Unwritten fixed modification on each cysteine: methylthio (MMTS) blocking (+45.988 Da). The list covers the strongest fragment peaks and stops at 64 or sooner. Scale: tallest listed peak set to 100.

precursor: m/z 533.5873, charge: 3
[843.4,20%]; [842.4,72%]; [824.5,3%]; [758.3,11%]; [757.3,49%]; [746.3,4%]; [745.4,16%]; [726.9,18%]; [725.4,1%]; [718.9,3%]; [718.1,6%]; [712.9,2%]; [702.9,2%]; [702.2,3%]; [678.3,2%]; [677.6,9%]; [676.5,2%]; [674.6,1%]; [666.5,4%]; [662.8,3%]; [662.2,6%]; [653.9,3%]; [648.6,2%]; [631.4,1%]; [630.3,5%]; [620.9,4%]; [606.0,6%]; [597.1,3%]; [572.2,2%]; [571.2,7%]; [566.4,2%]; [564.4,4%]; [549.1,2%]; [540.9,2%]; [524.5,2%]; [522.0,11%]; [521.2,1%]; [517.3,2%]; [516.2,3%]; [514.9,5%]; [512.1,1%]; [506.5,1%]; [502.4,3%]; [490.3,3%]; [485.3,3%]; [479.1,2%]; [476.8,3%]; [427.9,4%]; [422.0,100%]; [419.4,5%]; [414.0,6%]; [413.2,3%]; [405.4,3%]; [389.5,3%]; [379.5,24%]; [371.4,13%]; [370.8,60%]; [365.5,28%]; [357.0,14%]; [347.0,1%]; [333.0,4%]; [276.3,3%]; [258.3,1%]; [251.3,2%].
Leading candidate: IHGCNWPDQLLEK (99%)
Explained intensity: 58% | Cleavages seen: 7 of 12 | Precursor neutral mass: 1597.740 Da | Stretches of unproven order: I1-N5
Peaks accounted for: 276.3 = y(2) | 379.5 = b(6)^2 | 422.0 = y(7)^2 | 502.4 = y(4) | 514.9 = y(8)^2 | 549.1 = b(9)^2 | 571.2 = b(5) | 572.2 = b(5) M+1 | 630.3 = y(5) | 631.4 = y(5) M+1 | 726.9 = b(12)^2 | 745.4 = y(6) | 746.3 = y(6) M+1 | 757.3 = b(6) | 758.3 = b(6) M+1 | 842.4 = y(7) | 843.4 = y(7) M+1

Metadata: The sample derives from Bemisia tabaci. The sample: material: whole adult insects; medium: cotton seedlings. Proteins were subjected to digestion with trypsin. The instrument was LTQ Orbitrap Velos. Fragment tolerance: 0.5 m/z.